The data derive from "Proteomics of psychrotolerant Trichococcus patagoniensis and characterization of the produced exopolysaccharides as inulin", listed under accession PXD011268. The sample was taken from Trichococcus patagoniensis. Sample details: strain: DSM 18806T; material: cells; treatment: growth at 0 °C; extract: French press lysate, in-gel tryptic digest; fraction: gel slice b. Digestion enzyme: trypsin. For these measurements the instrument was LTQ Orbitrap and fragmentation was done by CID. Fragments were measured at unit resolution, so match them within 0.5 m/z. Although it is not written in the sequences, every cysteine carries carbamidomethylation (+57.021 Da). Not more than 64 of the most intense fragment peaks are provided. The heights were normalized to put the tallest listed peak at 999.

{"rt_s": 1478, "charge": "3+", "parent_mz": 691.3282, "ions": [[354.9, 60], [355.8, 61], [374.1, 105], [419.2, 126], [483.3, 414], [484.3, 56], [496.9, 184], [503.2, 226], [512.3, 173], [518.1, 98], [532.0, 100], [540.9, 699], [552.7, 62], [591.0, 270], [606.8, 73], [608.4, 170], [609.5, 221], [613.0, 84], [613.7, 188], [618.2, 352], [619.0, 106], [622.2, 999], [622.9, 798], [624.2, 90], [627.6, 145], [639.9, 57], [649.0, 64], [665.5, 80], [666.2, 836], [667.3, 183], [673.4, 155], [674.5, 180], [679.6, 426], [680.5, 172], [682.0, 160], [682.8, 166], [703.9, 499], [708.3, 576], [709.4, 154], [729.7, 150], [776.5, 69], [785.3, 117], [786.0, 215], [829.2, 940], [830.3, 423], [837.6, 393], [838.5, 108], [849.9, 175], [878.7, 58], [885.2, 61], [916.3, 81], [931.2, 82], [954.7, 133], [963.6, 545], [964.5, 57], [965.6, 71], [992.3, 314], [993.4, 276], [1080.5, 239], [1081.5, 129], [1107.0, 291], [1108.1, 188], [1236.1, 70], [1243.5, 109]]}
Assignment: RPEEPVEQDYYYEGGIK
Confidence: 99%
PTMs: none
Formula: C93H134N22O32
Theoretical neutral mass: 2070.9535 Da
Precursor mass error: +4.5 ppm
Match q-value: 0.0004
Source protein: DNA gyrase subunit B (gyrB, A0A2T5IIJ3)
Taxon: Trichococcus patagoniensis
Neutral mass: 2070.963 Da
Order not shown by the fragments: R1-E4, P5-V6, G15-I16
Explained peaks:
622.2  b10²⁺
829.2  y7
666.2  y6
540.9  b9²⁺
708.3  b6
963.6  b16²⁺
703.9  b11²⁺
830.3  y7 13C
483.3  b8²⁺
618.2  y10²⁺
992.3  y8
1080.5  b9
503.2  y5
496.9  y8²⁺
667.3  y6 13C
849.9  b13²⁺
512.3  b4
682.8  y11²⁺
709.4  b6 13C
1081.5  b9 13C
419.2  b7²⁺
785.3  b12²⁺
1243.5  b10
374.1  y4
878.7  b14²⁺